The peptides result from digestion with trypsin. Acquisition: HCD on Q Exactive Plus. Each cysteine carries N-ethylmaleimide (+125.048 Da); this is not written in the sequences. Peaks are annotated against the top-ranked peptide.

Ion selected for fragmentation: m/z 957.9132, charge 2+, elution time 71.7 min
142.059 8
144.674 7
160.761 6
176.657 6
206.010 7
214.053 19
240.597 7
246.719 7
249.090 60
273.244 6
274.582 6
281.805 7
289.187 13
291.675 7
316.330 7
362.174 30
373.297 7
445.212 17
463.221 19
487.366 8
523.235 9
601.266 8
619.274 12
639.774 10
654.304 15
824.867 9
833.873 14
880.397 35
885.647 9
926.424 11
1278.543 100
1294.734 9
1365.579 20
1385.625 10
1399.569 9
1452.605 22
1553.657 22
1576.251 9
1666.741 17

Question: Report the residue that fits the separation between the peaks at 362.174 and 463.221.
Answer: Gap 101.047: threonine (T), residue mass 101.048.

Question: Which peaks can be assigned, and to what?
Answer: 289.19 = y3 | 654.30 = y5 | 880.40 = y7 | 1278.54 = y11 | 639.77 = y11^2 | 1365.58 = y12 | 1452.61 = y13 | 1553.66 = y14 | 1666.74 = y15 | 833.87 = y15^2 | 249.09 = b2 | 362.17 = b3 | 463.22 = b4 | 824.87 = y15-18^2 | 445.21 = b4-18 | 619.27 = b6-18

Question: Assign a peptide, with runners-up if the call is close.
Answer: TM[Oxidation]LTSSPGEDPECHAAK
Match confidence: 99%

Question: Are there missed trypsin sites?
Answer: None present.